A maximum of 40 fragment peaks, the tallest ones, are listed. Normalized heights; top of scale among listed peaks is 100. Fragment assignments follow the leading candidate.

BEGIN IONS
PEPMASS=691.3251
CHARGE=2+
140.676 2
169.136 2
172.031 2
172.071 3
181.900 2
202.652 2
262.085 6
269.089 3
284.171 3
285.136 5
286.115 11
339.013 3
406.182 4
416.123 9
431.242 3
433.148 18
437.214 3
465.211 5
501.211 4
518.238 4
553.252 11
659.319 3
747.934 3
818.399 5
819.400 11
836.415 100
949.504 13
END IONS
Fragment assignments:
284.171 y2
431.242 y3
836.415 y7
949.504 y8
172.071 b2
286.115 b3
433.148 b4
819.400 y7-NH3
269.089 b3-NH3
416.123 b4-NH3
262.085 int. NM(+15.99)
285.136 int. HF
406.182 int. PNGH
553.252 int. PNGHF
Assignment: GNNM(+15.99)IPNGHFHK (prob. 99%)
Calculated monoisotopic mass: 1380.6357 Da
Matched intensity: 84%
Bonds covered: 6 of 11
Precursor neutral mass: 1380.636 Da

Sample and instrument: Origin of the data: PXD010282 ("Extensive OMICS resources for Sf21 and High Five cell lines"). The study's record names Spodoptera frugiperda and Trichoplusia ni. Recorded for this sample: strain: High Five; material: cells; extract: tryptic peptides, high pH reversed-phase prefractionated; method: MaxQuant Andromeda peak list, HCD FTMS. The digestion used trypsin. Fragment peaks have been charge-reduced to 1+ wherever their charge could be determined.